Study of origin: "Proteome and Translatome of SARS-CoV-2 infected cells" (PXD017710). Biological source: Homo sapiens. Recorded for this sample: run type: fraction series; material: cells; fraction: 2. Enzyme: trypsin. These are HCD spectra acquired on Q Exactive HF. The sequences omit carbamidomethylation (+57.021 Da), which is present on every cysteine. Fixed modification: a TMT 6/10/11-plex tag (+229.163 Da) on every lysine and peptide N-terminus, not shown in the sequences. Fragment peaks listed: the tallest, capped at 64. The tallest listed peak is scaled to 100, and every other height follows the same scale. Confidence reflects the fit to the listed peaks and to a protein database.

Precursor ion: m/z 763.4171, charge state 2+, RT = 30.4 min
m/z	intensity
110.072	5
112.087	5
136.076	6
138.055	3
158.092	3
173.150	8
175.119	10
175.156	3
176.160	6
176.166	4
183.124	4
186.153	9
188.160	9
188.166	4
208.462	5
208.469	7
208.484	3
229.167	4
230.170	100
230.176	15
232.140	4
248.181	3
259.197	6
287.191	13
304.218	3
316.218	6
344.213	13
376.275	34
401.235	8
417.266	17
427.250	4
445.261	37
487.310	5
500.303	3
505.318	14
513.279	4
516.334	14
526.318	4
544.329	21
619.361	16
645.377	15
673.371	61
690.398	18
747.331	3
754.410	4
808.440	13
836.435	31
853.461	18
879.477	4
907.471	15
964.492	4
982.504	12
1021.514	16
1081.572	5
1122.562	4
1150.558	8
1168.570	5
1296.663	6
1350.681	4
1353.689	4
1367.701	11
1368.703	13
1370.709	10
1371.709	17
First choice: GGTVEYANEK
Certainty: confident, 99%
Mods: only the fixed ones
Monoisotopic mass: 1524.8190 Da
Bonds covered: 9 of 9
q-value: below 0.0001
Protein: Piezo-type mechanosensitive ion channel component 1 (PIEZO1, Q92508)
Taxon: Homo sapiens
Order not fixed by the main ion series: none
Fragment assignments:
imm Y: 136.076
intact tag: 230.170
a1+: 259.197
b1+: 287.191
a2+: 316.218
b2+: 344.213
y1+: 376.275
a3+: 417.266
b3-H2O+: 427.250
b3+: 445.261
y2-H2O+: 487.310
y2+: 505.318
a4+: 516.334
b4-H2O+: 526.318
b4+: 544.329
y3+: 619.361
a5+: 645.377
b5+: 673.371
y4+: 690.398
parent-H2O++: 754.410
a6+: 808.440
b6+: 836.435
y5+: 853.461
a7+: 879.477
b7+: 907.471
y6-H2O+: 964.492
y6+: 982.504
b8+: 1021.514
y7+: 1081.572
a9+: 1122.562
b9+: 1150.558